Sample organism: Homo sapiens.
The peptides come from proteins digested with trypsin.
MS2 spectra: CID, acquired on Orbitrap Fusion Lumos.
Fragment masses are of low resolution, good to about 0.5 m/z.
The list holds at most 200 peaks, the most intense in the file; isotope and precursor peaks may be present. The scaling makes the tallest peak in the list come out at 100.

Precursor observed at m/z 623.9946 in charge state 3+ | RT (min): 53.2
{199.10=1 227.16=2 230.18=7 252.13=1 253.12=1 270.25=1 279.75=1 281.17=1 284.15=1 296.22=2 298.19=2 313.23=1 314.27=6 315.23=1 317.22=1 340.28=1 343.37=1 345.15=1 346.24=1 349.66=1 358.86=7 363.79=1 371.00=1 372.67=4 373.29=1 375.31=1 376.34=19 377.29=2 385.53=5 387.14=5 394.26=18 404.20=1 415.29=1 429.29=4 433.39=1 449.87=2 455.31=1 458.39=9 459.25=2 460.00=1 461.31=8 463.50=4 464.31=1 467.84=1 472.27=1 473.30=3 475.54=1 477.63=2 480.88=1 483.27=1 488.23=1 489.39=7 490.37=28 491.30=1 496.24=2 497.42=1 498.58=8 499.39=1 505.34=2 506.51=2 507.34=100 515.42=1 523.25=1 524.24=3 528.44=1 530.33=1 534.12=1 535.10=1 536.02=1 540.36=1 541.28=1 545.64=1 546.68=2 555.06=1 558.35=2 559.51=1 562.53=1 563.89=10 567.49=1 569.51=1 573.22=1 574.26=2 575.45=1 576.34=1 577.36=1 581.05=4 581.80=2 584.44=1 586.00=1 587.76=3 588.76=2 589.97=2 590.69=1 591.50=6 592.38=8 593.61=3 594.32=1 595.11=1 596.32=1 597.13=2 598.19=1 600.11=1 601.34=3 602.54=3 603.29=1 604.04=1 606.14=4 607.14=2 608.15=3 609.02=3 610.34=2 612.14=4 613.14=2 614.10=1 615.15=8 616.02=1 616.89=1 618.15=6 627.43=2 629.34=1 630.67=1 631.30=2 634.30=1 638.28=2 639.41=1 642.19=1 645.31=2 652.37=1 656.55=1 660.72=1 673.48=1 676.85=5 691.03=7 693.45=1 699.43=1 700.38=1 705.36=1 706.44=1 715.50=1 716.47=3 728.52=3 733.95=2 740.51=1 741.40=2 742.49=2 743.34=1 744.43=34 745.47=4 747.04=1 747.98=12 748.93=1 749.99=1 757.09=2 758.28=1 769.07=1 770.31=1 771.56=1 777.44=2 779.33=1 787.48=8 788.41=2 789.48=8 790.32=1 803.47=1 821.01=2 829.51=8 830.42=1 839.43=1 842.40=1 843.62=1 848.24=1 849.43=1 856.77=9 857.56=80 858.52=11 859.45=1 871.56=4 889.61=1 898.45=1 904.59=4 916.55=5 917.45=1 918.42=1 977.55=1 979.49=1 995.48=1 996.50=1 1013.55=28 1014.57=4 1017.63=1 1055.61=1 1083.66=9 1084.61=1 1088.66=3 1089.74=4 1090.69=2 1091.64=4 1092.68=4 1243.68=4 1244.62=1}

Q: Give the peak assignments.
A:
376.34: y1+ +K[TMT6plex]
490.37: y2+ +N
627.43: y3+ +H
314.27: y3++
787.48: y4+ +C[Carbamidomethyl]
394.26: y4++
916.55: y5+ +E
1013.55: y6+ +P
507.34: y6++
563.89: y7++ +L
733.95: y10++ +GPW
461.31: b3+ +[TMT6plex]-SSG
558.35: b4+ +P
744.43: b5+ +W
857.56: b6+ +L
429.29: b6++
1083.66: b8+ +PE
1243.68: b9+ +C[Carbamidomethyl]
691.03: b10++ +H
747.98: b11++ +N
473.30: y2-NH3+
716.47: a5+
829.51: a6+
377.29: y1+ isotope
491.30: y2+ isotope
559.51: b4+ isotope
745.47: b5+ isotope
788.41: y4+ isotope
858.52: b6+ isotope
917.45: y5+ isotope
1014.57: y6+ isotope
1084.61: b8+ isotope
1244.62: b9+ isotope

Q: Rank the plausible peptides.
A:
  [TMT6plex]-SSGPWLPEC[Carbamidomethyl]HNK[TMT6plex]	0.99